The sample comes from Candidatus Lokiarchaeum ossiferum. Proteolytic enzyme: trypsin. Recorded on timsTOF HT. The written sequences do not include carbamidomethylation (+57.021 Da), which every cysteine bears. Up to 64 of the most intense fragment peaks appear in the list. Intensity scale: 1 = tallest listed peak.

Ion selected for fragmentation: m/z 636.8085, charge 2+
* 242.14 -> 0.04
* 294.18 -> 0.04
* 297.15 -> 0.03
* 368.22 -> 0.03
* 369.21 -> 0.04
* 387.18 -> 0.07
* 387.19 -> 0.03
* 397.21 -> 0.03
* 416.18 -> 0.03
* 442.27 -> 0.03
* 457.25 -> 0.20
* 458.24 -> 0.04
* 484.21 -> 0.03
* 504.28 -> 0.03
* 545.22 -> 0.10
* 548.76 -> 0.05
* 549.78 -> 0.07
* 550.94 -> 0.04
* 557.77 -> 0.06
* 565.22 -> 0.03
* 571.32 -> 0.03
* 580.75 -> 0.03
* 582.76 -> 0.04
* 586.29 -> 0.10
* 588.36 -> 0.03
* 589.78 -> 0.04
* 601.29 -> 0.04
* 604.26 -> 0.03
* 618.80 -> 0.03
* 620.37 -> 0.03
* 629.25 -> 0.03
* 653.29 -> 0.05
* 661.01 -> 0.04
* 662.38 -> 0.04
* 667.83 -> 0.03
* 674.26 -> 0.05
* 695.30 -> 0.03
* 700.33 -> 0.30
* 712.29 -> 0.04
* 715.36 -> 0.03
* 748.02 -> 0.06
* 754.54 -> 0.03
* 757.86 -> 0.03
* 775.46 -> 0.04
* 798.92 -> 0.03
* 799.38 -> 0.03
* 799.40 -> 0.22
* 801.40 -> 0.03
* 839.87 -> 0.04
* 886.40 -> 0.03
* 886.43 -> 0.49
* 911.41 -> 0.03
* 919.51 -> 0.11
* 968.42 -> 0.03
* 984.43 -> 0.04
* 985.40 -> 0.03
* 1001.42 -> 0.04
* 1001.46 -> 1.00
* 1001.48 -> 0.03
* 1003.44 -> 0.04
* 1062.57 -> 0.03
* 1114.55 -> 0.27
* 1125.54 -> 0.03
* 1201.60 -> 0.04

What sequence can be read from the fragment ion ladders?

The precursor at m/z 636.8085 with charge 2+ has a neutral mass of 1271.602 Da.

y ions, from the C-terminus, starting at water plus a proton (19.018):
y2 294.18: +275.16 = maybe F + K; order not shown
y3 457.25: +163.07 = Y
y4 586.29: +129.04 = E
y5 700.33: +114.04 = N
y6 799.40: +99.07 = V
y7 886.43: +87.03 = S
y8 1001.46: +115.03 = D
y9 1114.55: +113.09 = L/I
Last y ion to MH+: 158.06 = maybe A + S, or G + T; order not shown

So far the sequence reads <158.06>LDSVNEY<275.16>, with masses in place of the unread parts. L is written for L/I.

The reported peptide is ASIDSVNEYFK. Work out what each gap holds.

The gap of 158.06 is AS, calculated 158.069.
The gap of 275.16 is FK, calculated 275.163.
Peptide mass: 1271.603 Da (calculated).

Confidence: very strong, 99%
Assigned peaks:
y(2) 294.18
b(4) 387.18
internal DSVN 416.18
y(3) 457.25
y(9)-H2O(2+) 548.76
y(9)(2+) 557.77
y(4) 586.29
y(10)(2+) 601.29
y(5) 700.33
y(6) 799.40
y(7) 886.43
y(8)-NH3 984.43
y(8) 1001.46
y(9) 1114.55